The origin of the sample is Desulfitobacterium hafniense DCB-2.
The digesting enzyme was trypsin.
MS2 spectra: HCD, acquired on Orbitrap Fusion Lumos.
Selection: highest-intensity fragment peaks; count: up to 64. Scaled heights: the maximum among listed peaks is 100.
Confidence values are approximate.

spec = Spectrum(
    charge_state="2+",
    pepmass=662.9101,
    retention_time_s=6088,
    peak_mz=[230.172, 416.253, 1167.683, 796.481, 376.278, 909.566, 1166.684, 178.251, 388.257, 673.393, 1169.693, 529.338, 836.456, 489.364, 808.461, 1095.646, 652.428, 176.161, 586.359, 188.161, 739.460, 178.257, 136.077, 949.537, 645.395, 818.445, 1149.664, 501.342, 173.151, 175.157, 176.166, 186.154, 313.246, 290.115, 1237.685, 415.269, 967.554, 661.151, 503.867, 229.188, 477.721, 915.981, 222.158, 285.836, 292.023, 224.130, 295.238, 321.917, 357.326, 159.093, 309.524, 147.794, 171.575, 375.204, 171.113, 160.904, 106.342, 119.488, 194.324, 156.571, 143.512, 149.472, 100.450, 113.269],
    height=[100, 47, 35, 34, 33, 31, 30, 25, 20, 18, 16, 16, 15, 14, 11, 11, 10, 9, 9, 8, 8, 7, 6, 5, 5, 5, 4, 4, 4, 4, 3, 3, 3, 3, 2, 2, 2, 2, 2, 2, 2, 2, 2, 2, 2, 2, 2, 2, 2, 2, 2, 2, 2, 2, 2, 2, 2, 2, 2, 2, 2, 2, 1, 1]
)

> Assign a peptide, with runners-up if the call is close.
[+229.1629]-WLGSYLK[+229.1629]
Posterior probability: 99%

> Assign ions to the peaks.
136.08,Imm-Y
159.09,Imm-W
171.11,int. LG
230.17,cleaved tag
376.28,y1
388.26,a1
416.25,b1
489.36,y2
501.34,a2
529.34,b2
586.36,b3
645.40,a4
652.43,y3
673.39,b4
739.46,y4
796.48,y5
808.46,a5
818.45,b5-H2O
836.46,b5
909.57,y6
949.54,b6

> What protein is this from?
Uncharacterized protein (Dhaf_2936, B8FYN6), residues 54 to 60.